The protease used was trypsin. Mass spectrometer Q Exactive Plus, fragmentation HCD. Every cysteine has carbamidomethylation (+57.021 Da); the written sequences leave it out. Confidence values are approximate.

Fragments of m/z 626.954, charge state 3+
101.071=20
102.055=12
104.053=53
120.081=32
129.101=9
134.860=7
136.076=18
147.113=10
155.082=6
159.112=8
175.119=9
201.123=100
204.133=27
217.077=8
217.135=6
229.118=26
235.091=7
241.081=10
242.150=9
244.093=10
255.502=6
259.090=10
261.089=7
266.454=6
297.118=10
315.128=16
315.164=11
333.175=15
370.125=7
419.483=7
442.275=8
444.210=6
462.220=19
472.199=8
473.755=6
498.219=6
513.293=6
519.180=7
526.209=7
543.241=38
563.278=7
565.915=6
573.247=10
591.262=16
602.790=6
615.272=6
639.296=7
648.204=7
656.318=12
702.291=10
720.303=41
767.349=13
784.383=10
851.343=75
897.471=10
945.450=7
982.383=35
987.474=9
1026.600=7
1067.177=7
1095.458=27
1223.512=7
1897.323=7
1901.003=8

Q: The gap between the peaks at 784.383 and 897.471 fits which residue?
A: The spacing of 113.088 matches leucine or isoleucine (L/I), whose residue mass is 113.084.

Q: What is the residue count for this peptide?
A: 16 amino acid residues.

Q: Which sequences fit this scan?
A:
1. DIENALQLMMEEEEGK | 99%

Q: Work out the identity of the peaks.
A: 101.071 [imm Q], 102.055 [imm E], 104.053 [imm M], 129.101 [y1-H2O], 147.113 [y1], 201.123 [a2], 204.133 [y2], 229.118 [b2], 241.081 [int(EE-H2O)], 242.150 [int(LQ)], 244.093 [int(EN)], 259.090 [int(EE)], 261.089 [int(ME)], 297.118 [int(ENA-H2O)], 315.128 [int(ENA)], 315.164 [y3-H2O], 333.175 [y3], 444.210 [y4-H2O], 462.220 [y4], 472.199 [b4], 526.209 [b5-NH3], 543.241 [b5], 573.247 [y5-H2O], 591.262 [y5], 639.296 [b6-NH3], 656.318 [b6], 702.291 [y6-H2O], 720.303 [y6], 767.349 [b7-NH3], 784.383 [b7], 851.343 [y7], 897.471 [b8], 982.383 [y8], 1095.458 [y9], 1223.512 [y10]

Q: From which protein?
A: Glycosyltransferase (AXG93_2520s1170, A0A176W4T1), residues 495 to 510 (other genes whose proteins hold it: 1).

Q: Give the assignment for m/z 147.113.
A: Peak m/z 147.113 -> y1: the last residue (K), charge 1+.

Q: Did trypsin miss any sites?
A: None.

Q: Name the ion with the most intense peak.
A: The peak at m/z 201.123 is assigned to a2, which represents the first 2 residues (DI), charge 1+, minus CO.